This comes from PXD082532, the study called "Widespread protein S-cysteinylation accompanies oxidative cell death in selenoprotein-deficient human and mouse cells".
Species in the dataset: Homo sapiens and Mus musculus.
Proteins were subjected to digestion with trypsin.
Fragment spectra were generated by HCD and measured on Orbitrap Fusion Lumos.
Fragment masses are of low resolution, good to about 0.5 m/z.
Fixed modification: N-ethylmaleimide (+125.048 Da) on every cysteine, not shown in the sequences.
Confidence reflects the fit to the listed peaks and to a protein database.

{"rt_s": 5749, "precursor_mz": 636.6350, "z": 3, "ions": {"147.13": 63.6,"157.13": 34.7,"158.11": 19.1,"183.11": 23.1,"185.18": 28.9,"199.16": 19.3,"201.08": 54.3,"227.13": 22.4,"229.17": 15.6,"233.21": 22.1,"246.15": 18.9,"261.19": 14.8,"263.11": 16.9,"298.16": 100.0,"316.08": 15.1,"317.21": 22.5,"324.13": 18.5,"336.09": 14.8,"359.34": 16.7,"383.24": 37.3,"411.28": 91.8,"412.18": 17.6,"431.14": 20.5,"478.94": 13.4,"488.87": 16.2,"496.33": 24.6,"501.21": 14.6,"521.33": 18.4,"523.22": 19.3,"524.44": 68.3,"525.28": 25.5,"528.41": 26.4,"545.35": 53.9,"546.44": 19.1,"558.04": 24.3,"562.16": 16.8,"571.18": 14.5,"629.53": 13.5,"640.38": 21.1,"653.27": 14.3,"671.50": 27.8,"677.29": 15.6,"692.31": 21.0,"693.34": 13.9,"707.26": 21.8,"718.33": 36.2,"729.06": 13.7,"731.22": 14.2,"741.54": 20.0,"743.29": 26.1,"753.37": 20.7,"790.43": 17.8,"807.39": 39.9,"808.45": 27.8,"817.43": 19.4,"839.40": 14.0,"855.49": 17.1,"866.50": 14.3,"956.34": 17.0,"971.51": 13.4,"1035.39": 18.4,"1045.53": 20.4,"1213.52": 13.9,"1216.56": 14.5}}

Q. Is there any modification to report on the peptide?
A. Yes; oxidation on M11.

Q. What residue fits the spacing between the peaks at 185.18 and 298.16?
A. The separation is 112.98, consistent with leucine or isoleucine (L/I) at residue mass 113.08.

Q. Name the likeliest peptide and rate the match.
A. SPLIIFSDCDM[Oxidation]NNAVK [0.99]

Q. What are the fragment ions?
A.
147.13,y1
157.13,a2
185.18,b2
229.17,y2-NH3
246.15,y2
298.16,b3
317.21,y3
383.24,a4
411.28,b4
412.18,b4+i
431.14,y4
496.33,a5
524.44,b5
525.28,b5+i
545.35,y5
546.44,y5+i
671.50,b6
692.31,y6
807.39,y7
855.49,b8-H2O
1035.39,y8
1216.56,b10

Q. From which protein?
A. 4-trimethylaminobutyraldehyde dehydrogenase (ALDH9A1, P49189, Homo sapiens), residues 259 to 274.